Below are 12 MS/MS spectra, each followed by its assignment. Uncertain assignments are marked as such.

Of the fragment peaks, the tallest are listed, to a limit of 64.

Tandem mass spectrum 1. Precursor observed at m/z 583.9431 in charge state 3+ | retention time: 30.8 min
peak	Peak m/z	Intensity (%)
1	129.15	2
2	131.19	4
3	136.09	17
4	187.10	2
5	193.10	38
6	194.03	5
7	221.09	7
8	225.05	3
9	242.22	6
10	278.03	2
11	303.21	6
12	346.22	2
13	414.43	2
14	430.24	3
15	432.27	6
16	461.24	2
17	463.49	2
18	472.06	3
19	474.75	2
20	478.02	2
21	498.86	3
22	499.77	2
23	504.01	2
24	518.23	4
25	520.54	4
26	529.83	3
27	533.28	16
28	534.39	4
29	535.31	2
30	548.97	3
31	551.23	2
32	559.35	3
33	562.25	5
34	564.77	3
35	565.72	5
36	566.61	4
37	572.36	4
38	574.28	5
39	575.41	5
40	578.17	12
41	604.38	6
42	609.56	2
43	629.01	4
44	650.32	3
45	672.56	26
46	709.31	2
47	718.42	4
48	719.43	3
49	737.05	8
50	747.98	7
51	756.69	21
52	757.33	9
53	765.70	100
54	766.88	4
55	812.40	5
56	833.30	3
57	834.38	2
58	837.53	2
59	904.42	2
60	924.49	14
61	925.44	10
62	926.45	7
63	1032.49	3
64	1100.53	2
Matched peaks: 765.70 -> y15++; 193.10 -> a2+; 672.56 -> y13++; 756.69 -> y15-H2O++; 136.09 -> immonium Y; 533.28 -> y5+; 578.17 -> precursor-H2O+++; 737.05 -> y14++; 221.09 -> b2+; 604.38 -> y6+; 432.27 -> y4+; 303.21 -> y3+; 629.01 -> y12++; 718.42 -> y7+; 534.39 -> y5+ isotope; 650.32 -> b6+; 1032.49 -> b10+; 904.42 -> y9+; 1100.53 -> y11+
Match: GYGESRPVADNATEAGR - 99%
Mods: none
Calculated mass: 1748.8078 Da

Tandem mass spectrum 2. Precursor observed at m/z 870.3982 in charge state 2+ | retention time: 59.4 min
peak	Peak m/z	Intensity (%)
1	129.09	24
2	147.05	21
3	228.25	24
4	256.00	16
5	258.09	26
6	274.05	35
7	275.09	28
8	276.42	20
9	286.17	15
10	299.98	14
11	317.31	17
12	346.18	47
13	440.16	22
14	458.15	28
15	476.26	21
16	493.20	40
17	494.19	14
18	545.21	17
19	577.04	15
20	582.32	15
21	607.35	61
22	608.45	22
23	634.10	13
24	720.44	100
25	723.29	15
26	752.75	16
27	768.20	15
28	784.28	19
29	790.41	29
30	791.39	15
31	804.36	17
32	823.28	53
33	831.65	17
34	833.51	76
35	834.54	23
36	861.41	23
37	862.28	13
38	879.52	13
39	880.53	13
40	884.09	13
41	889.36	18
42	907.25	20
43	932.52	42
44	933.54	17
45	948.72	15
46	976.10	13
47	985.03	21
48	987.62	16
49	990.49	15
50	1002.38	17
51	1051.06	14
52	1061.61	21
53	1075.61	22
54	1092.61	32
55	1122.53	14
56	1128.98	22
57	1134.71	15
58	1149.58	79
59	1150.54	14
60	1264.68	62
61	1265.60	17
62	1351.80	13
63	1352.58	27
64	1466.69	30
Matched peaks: 720.44 -> y6+; 1149.58 -> y10+; 833.51 -> y7+; 1264.68 -> y11+; 607.35 -> y5+; 346.18 -> y3+; 932.52 -> y8+; 493.20 -> y4+; 274.05 -> b3+; 1092.61 -> y9+; 1466.69 -> y13+; 458.15 -> b5-H2O+; 258.09 -> y2-NH3+; 129.09 -> y1-H2O+; 861.41 -> precursor-H2O++; 834.54 -> y7+ isotope; 608.45 -> y5+ isotope; 476.26 -> y4-NH3+ or b5+; 147.05 -> y1+; 907.25 -> b9+; 784.28 -> y14++; 889.36 -> b9-H2O+; 1265.60 -> y11+ isotope; 933.54 -> y8+ isotope; 1002.38 -> b10-H2O+; 256.00 -> b3-H2O+; 494.19 -> y4+ isotope; 1150.54 -> y10+ isotope; 1351.80 -> y12+
Match: DGTN(deam)SDGC(cam)VILNFAQK - 90%
Mods: deamidation on N4 and carbamidomethylation on C8
Calculated mass: 1738.7832 Da

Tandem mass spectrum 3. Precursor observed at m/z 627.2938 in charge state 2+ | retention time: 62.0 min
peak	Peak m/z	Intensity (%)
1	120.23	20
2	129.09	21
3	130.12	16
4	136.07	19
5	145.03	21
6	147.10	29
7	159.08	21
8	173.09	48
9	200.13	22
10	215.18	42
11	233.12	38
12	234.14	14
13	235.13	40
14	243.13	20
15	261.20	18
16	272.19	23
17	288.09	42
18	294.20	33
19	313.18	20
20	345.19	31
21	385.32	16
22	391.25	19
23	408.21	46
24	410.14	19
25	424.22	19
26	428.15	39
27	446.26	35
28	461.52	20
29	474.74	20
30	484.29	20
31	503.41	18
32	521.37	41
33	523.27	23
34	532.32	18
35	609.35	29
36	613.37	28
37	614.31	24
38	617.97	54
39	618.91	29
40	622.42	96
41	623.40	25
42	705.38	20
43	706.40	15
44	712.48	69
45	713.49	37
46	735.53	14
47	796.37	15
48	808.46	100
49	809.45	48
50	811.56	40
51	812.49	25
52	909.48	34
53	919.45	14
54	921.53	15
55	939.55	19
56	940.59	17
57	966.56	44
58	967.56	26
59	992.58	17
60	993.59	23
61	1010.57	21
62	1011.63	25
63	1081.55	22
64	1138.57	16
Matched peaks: 808.46 -> y6+; 622.42 -> y5+; 617.97 -> precursor-H2O++; 809.45 -> y6+ isotope; 173.09 -> b2+; 408.21 -> y3+; 966.56 -> y8+; 288.09 -> b3+; 521.37 -> y4+; 428.15 -> b5-H2O+; 446.26 -> b5+; 909.48 -> y7+; 294.20 -> y2+; 345.19 -> b4+; 147.10 -> y1+; 967.56 -> y8+ isotope; 623.40 -> y5+ isotope; 1081.55 -> y9+; 145.03 -> a2+; 129.09 -> y1-H2O+; 159.08 -> immonium W; 120.23 -> immonium F; 391.25 -> y3-NH3+; 503.41 -> y4-H2O+; 1138.57 -> y10+
Match: N(deam)GDGTWTLNFK - 99%
Mods: deamidation on N1
Calculated mass: 1252.5724 Da

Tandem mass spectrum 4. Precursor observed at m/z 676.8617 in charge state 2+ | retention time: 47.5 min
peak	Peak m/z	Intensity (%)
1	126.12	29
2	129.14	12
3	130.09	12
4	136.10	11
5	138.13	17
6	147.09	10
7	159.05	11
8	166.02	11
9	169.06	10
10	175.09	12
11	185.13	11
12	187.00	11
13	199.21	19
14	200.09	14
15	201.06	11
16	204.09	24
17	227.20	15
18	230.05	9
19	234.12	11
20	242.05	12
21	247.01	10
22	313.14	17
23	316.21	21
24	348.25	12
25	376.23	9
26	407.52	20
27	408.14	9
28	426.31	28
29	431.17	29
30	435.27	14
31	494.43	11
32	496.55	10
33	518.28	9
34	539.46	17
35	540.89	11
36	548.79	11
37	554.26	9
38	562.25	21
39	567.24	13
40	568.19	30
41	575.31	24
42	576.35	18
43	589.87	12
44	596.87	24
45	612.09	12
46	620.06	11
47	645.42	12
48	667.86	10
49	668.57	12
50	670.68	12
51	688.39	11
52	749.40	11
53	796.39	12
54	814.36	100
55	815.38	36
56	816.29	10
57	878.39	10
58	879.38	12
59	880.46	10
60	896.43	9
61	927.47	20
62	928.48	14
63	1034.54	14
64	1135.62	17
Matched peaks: 814.36 -> y7+; 815.38 -> y7+ isotope; 426.31 -> b4+; 927.47 -> y8+; 199.21 -> a2+; 539.46 -> b5+; 227.20 -> b2+; 928.48 -> y8+ isotope; 175.09 -> y1+; 796.39 -> y7-H2O+; 667.86 -> precursor-H2O++; 376.23 -> y3+
Match: LLAQLPPQ(deam)DNSR - 85% / LLAQLPPQDN(deam)SR - 5%
The doubt is over which residue is modified.
Mods: deamidation on Q8
Calculated mass: 1351.7096 Da

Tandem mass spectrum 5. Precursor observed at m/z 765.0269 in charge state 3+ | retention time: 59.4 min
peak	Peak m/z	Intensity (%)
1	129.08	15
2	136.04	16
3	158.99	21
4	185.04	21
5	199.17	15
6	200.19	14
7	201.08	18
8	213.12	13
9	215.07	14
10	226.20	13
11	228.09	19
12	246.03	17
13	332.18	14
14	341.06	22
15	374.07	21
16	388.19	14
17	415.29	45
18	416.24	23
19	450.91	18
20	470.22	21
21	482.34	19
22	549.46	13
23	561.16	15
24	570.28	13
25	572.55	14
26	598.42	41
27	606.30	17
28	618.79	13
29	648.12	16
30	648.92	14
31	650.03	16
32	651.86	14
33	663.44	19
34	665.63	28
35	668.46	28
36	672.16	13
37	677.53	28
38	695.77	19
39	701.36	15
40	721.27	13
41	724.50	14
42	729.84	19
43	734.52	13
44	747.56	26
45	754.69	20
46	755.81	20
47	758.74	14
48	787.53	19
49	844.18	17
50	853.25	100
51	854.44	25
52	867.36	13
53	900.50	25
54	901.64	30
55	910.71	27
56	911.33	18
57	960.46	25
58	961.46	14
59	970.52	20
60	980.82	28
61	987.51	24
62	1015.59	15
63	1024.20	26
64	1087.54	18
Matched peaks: 901.64 -> y9+; 960.46 -> b10+ or y19++; 987.51 -> b20++; 970.52 -> y10-H2O+; 729.84 -> y15++; 246.03 -> y2+; 129.08 -> b2+; 701.36 -> b7+; 651.86 -> b13++; 388.19 -> y4+; 572.55 -> y6+; 570.28 -> b6-H2O+
Match: GAQNGC(cam)IMAGDNISEEAAIAAAR at M+3 - 50%

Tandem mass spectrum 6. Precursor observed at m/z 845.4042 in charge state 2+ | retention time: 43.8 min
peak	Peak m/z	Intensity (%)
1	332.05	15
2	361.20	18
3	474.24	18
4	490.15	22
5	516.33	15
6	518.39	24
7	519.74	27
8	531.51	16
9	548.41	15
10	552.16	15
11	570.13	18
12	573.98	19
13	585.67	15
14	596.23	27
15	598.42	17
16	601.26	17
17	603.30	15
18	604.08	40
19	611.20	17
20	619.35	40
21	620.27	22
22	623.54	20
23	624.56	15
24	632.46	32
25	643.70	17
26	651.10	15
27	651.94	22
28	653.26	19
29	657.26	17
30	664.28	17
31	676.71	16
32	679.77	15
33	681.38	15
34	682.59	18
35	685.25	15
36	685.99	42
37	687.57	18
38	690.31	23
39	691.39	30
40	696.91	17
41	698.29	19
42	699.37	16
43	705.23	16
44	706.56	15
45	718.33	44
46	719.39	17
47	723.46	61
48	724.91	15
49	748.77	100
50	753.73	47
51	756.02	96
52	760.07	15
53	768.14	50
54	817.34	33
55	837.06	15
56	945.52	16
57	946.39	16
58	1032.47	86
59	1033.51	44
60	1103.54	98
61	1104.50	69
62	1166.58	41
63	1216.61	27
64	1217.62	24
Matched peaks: no ion series assigned
Match: unassigned

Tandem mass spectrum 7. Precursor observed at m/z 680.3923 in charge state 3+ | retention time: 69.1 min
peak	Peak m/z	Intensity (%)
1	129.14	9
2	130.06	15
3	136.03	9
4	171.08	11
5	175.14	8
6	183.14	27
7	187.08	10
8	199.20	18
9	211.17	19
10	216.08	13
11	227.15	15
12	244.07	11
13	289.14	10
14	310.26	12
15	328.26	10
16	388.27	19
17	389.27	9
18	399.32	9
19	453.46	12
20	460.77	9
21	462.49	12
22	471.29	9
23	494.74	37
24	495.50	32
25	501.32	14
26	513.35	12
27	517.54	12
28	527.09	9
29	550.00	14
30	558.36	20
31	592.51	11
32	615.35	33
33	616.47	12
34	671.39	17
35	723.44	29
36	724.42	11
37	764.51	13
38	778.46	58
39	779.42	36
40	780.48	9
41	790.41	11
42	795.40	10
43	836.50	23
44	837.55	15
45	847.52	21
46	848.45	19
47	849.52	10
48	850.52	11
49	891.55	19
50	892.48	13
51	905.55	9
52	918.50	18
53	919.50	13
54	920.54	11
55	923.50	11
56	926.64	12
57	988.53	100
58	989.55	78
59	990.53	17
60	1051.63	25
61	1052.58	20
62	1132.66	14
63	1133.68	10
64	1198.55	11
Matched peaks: no ion series assigned
Match: unidentified

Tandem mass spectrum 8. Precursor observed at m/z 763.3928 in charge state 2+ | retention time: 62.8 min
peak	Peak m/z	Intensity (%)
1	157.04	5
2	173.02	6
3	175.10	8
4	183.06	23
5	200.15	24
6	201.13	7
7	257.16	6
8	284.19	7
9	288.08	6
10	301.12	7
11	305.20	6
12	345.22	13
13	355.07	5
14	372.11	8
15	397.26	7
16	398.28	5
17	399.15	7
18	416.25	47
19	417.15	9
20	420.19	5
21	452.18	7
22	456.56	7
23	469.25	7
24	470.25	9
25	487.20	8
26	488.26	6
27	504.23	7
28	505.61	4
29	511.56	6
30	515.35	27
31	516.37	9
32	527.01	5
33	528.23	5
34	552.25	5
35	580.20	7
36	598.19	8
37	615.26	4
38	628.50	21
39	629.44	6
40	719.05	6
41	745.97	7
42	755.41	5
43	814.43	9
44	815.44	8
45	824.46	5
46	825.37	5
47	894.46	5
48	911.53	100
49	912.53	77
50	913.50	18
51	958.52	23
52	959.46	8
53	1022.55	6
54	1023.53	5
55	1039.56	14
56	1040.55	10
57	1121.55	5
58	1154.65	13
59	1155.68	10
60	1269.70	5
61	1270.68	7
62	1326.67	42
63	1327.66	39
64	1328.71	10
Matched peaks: 911.53 -> y8+; 416.25 -> y4+; 1326.67 -> y12+; 1327.66 -> y12+ isotope; 515.35 -> y5+; 200.15 -> b2+; 183.06 -> b2-NH3+; 628.50 -> y6+; 1039.56 -> y9+; 345.22 -> y3+; 1154.65 -> y10+; 1155.68 -> y10+ isotope; 1040.55 -> y9+ isotope; 814.43 -> y7+; 417.15 -> y4+ isotope; 516.37 -> y5+ isotope; 470.25 -> b5-NH3+; 175.10 -> y1+; 487.20 -> b5+; 598.19 -> b6-NH3+; 372.11 -> b4+; 469.25 -> b5-H2O+; 629.44 -> y6+ isotope; 257.16 -> b3+; 1022.55 -> y9-NH3+; 288.08 -> y2+; 157.04 -> y1-H2O+; 355.07 -> b4-NH3+; 1023.53 -> y9-NH3+ isotope; 894.46 -> y8-NH3+; 1269.70 -> y11+; 615.26 -> b6+
Match: AQGDN(deam)QPWLVAGIR - 95%
Mods: deamidation on N5
Calculated mass: 1524.7685 Da

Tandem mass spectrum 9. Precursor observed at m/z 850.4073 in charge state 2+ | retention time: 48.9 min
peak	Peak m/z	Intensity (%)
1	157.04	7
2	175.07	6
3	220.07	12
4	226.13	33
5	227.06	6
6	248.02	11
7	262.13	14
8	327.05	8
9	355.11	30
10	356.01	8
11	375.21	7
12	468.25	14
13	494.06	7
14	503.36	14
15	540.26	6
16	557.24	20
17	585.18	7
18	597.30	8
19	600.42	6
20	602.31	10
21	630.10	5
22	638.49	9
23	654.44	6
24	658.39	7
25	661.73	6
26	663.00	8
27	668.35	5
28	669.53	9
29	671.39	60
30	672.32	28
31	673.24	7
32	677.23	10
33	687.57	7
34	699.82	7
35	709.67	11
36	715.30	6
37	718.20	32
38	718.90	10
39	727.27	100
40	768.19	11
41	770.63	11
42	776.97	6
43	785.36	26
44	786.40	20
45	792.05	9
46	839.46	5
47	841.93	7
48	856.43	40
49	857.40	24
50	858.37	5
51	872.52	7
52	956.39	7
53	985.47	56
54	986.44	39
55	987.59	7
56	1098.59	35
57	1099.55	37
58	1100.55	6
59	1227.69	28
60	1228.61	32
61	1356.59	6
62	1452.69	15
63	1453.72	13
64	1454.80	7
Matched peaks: 727.27 -> y14++; 671.39 -> y7+; 985.47 -> y10+; 856.43 -> y9+; 986.44 -> y10+ isotope; 1098.59 -> y11+; 672.32 -> y7+ isotope; 785.36 -> y8+; 857.40 -> y9+ isotope; 557.24 -> y6-NH3+; 1452.69 -> y14+; 503.36 -> y5+; 262.13 -> y2+; 1453.72 -> y14+ isotope; 220.07 -> a2+; 770.63 -> y15++; 248.02 -> b2+; 602.31 -> b5+; 669.53 -> y13-H2O++; 327.05 -> b3-H2O+; 375.21 -> y3+; 585.18 -> b5-NH3+; 157.04 -> y1-H2O+; 654.44 -> y7-NH3+; 175.07 -> y1+; 715.30 -> b6+; 839.46 -> y9-NH3+
Match: C(cam)SPAE(cam)LEANPAGALSR - 55%

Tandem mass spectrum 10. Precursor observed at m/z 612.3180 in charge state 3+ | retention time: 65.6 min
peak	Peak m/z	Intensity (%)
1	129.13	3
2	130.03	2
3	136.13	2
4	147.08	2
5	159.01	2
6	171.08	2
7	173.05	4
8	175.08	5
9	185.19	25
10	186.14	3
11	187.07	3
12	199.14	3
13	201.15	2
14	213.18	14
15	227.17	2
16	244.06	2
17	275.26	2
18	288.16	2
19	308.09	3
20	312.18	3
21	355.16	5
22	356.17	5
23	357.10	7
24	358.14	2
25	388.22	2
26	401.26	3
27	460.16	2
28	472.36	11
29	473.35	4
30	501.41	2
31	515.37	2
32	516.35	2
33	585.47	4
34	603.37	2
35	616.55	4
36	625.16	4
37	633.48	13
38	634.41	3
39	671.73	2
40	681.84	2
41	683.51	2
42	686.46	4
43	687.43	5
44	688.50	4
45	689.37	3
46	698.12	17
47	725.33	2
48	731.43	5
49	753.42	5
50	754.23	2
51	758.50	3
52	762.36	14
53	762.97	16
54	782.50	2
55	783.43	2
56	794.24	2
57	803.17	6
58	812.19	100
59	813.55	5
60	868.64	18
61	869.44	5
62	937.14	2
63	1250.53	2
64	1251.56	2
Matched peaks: 812.19 -> y14++; 185.19 -> a2+; 868.64 -> y15++; 698.12 -> y12++; 762.36 -> y13++; 213.18 -> b2+; 472.36 -> y4+; 175.08 -> y1+; 686.46 -> y6+; 473.35 -> y4+ isotope; 585.47 -> y5+; 312.18 -> b3+; 1250.53 -> b11+; 288.16 -> y2+; 1251.56 -> b11+ isotope; 783.43 -> y7-H2O+
Match: VLVEEPSEEDTIAILR plus a sodium ion in place of a proton (+21.982 Da), site not determined - 90%

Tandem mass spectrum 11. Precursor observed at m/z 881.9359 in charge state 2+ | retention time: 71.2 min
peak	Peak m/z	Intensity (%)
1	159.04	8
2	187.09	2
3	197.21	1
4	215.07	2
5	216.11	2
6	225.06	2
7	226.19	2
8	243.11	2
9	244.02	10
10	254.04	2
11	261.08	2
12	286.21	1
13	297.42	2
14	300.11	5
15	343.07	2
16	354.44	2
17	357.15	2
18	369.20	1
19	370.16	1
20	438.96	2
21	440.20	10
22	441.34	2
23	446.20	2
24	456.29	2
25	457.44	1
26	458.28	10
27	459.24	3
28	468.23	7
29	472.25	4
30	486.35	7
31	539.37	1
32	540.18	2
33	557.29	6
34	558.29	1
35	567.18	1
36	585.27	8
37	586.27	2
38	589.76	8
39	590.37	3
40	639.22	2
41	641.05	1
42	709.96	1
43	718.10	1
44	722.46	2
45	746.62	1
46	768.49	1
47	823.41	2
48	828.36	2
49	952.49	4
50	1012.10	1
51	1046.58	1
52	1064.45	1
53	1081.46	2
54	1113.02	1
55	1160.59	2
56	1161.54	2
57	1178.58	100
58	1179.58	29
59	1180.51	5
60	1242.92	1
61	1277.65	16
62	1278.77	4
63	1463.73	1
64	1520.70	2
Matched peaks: 1178.58 -> y10+; 1179.58 -> y10+ isotope; 1277.65 -> y11+; 458.28 -> a4+; 159.04 -> immonium W; 589.76 -> y10++; 585.27 -> b5+; 468.23 -> b4-H2O+; 486.35 -> b4+; 300.11 -> b3+; 1278.77 -> y11+ isotope; 952.49 -> y8+; 639.22 -> y11++; 243.11 -> b2+; 215.07 -> a2+; 225.06 -> b2-H2O+; 1161.54 -> y10-NH3+; 586.27 -> b5+ isotope
Match: ELGWVPEETFE(me)SGLR - 45% / ELGWVPEETFESGLR(me) - 40%
The doubt is over which residue is modified.

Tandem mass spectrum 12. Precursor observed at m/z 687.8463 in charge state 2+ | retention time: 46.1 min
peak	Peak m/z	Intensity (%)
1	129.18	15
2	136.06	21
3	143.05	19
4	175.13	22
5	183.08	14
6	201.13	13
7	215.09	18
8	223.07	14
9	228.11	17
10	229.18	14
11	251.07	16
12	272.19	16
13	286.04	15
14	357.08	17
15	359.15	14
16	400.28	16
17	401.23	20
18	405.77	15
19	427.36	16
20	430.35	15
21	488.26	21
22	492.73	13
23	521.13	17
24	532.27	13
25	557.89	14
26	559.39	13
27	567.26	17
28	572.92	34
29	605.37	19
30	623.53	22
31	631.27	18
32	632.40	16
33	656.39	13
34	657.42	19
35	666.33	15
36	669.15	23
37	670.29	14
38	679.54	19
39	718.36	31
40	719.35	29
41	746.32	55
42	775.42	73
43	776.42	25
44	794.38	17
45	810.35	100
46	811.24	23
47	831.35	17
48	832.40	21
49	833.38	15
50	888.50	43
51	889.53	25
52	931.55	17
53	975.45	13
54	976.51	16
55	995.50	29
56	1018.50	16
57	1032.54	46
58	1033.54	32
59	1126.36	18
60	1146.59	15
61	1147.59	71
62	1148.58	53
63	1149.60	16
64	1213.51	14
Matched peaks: 775.42 -> y7+; 1147.59 -> y11+; 1148.58 -> y11+ isotope; 1032.54 -> y10+; 888.50 -> y8+; 1033.54 -> y10+ isotope; 776.42 -> y7+ isotope; 889.53 -> y8+ isotope; 175.13 -> y1+; 488.26 -> y9++; 228.11 -> b3+; 400.28 -> b5+; 129.18 -> b2+; 430.35 -> y4+; 359.15 -> y3+; 559.39 -> y5+; 975.45 -> y9+
Match: GAVDGSLSEEAALR - 99%
Mods: none
Calculated mass: 1373.6787 Da

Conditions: The digest was prepared with trypsin. Acquisition: HCD on Orbitrap Fusion. Fragments were measured at unit resolution, so match them within 0.5 m/z.